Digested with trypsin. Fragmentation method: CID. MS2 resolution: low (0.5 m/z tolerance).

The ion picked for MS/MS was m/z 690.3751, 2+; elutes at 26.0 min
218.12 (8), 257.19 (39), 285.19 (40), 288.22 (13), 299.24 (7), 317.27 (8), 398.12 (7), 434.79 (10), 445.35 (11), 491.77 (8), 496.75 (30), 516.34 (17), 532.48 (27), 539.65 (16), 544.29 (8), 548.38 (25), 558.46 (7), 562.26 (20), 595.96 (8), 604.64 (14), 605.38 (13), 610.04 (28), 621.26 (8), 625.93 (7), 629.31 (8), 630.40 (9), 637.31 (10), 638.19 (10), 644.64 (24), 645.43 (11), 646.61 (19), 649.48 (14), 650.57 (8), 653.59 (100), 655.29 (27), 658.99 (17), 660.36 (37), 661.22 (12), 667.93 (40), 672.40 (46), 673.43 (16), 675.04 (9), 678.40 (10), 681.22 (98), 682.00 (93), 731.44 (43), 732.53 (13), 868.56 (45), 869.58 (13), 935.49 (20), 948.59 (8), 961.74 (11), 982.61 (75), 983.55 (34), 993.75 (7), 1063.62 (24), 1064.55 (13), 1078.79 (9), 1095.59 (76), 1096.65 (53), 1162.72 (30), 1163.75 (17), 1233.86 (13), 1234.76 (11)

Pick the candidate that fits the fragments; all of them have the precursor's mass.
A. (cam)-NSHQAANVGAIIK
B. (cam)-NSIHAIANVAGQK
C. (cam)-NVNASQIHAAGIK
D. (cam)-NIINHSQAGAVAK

Option D: (cam)-NIINHSQAGAVAK. Ion types: b and y; matched: 2 for A, 2 for B, 7 for C and 22 for D.

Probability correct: 0.85
Peak identities:
681.22: p-H2O²⁺
1095.59: y_11
982.61: y_10
1096.65: y_11 13C
868.56: y_9
731.44: y_8
285.19: b_2
257.19: a_2
983.55: y_10 13C
496.75: b_9²⁺
1162.72: b_11
532.48: b_10²⁺
548.38: y_11²⁺
1063.62: b_10
935.49: b_8
1163.75: b_11 13C
516.34: y_6
649.48: b_5
869.58: y_9 13C
1064.55: b_10 13C
1233.86: b_12
732.53: y_8 13C
1234.76: b_12 13C
445.35: y_5
434.79: y_9²⁺
317.27: y_3
491.77: y_10²⁺
218.12: y_2
595.96: y_12-H2O²⁺
650.57: b_5 13C
299.24: y_3-H2O